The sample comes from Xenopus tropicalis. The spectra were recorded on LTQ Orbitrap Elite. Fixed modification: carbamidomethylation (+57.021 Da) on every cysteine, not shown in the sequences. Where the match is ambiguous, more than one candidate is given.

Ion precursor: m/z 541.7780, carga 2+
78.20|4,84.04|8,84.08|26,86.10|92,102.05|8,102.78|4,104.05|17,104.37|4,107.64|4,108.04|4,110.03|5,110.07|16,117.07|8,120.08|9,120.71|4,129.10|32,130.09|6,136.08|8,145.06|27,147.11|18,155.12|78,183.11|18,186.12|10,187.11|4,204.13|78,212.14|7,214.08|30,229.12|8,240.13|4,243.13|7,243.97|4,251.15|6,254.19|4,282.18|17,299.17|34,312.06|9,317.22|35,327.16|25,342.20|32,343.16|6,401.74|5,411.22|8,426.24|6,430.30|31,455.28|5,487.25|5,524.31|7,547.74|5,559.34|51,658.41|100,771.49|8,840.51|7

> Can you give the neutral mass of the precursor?
(m/z − 1.00728) × 2 = 1081.541 Da.

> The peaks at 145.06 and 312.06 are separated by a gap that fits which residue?
The spacing comes out at 167.00. That corresponds to serine (S) with phosphorylation, residue mass 167.00.

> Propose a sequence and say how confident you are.
GSS(+79.97)LVEIK(+42.01)K (confidence 90%); alternatively GS(+79.97)SLVEIK(+42.01)K (confidence 10%)
These differ only in where the modification sits.

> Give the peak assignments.
658.41 -> y5 | 86.10 -> imm(L/I) | 559.34 -> y4 | 317.22 -> y2 | 342.20 -> internal-LVE | 129.10 -> y1-H2O | 430.30 -> y3 | 214.08 -> b3-H3PO4 | 145.06 -> b2 | 84.08 -> imm(K-NH3) | 327.16 -> b4-H3PO4 | 147.11 -> y1 | 312.06 -> b3 | 771.49 -> y6 | 229.12 -> internal-VE | 102.05 -> imm(E) | 117.07 -> a2 | 84.04 -> imm(E-H2O) | 243.13 -> internal-EI | 840.51 -> y7-H3PO4 | 426.24 -> b5-H3PO4 | 130.09 -> y1-NH3 | 455.28 -> internal-LVEI

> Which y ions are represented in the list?
y1, y2, y3, y4, y5 and y6.

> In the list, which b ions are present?
b2 and b3.

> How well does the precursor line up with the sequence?
Computed m/z 541.7783, giving -0.5 ppm error.